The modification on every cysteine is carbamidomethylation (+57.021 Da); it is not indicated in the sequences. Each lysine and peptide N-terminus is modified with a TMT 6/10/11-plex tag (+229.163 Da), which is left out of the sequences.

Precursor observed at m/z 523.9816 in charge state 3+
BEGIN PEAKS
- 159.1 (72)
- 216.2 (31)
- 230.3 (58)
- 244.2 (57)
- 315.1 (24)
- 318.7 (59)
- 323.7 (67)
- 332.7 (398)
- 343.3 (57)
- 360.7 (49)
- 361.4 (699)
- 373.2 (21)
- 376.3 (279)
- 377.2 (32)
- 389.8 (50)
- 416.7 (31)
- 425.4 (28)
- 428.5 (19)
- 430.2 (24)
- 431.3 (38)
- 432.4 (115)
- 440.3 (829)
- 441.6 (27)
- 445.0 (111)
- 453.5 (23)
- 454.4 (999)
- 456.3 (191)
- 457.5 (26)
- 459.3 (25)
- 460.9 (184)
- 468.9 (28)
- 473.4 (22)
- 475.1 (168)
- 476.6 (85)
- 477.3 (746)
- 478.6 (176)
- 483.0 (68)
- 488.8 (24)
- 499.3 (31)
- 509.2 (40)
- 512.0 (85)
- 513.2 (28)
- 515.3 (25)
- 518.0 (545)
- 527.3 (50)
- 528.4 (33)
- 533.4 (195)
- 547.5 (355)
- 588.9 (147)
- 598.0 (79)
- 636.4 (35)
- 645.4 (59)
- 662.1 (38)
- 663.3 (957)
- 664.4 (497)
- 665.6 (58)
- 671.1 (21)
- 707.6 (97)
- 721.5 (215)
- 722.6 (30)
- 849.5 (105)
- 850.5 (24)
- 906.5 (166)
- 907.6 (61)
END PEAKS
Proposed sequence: IIAHGWWTK
Chance of being right: 99%
Alternative assignments: none
Mods: only the fixed ones
Theoretical neutral mass: 1568.9233 Da
Mass error: -0.2 ppm
Bonds covered: 8 of 8
Taxon: Paratrimastix pyriformis
Measured neutral mass: 1568.923 Da
Peak assignments:
mz,ion
159.1,immonium W
332.7,b4++
343.3,b1
361.4,b5++
376.3,y1
377.2,y1 13C
425.4,y4++
428.5,a2
445.0,y5-H2O++
454.4,b6++
456.3,b2
457.5,b2 13C
459.3,y2-H2O
477.3,y2
499.3,a3
518.0,parent-H2O+++
527.3,b3
547.5,b7++
588.9,b8-H2O++
598.0,b8++
645.4,y3-H2O
663.3,y3
721.5,b5
722.6,b5 13C
849.5,y4
850.5,y4 13C
906.5,y5

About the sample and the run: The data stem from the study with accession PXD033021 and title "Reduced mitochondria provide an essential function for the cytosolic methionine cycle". Sampled organism(s): Paratrimastix pyriformis. The proteins were cleaved with trypsin. Setup: Orbitrap Fusion, CID. Fragment tolerance: 0.5 m/z.